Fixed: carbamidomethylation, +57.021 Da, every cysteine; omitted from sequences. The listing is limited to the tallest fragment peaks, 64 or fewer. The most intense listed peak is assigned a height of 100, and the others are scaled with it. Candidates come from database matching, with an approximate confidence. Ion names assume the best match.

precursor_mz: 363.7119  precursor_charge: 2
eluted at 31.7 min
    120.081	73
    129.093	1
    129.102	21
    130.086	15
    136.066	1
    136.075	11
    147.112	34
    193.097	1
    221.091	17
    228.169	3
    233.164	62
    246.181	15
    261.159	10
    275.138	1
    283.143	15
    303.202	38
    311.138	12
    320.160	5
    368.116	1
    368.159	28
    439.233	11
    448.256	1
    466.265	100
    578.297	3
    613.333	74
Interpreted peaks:
m/z 147.112: y1
m/z 246.181: y2
m/z 303.202: y3
m/z 466.265: y4
m/z 613.333: y5
m/z 261.159: b2
m/z 129.102: y1-H2O
m/z 130.086: y1-NH3
m/z 228.169: y2-H2O
m/z 448.256: y4-H2O
m/z 233.164: a2
m/z 193.097: YG-CO internal
m/z 221.091: YG internal
m/z 283.143: FY-CO internal
m/z 311.138: FY internal
m/z 320.160: YGV internal
m/z 368.159: FYG internal
m/z 120.081: imm(F)
m/z 136.075: imm(Y)
Peptide matches:
  LFYGVK	0.99
Mods: none
Precursor error: -2.7 ppm
Bond coverage: 5 of 5
Taxon: Homo sapiens
Measured neutral mass: 725.409 Da

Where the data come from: Taxon: Homo sapiens. Protein cleavage by trypsin. Fragmented using HCD.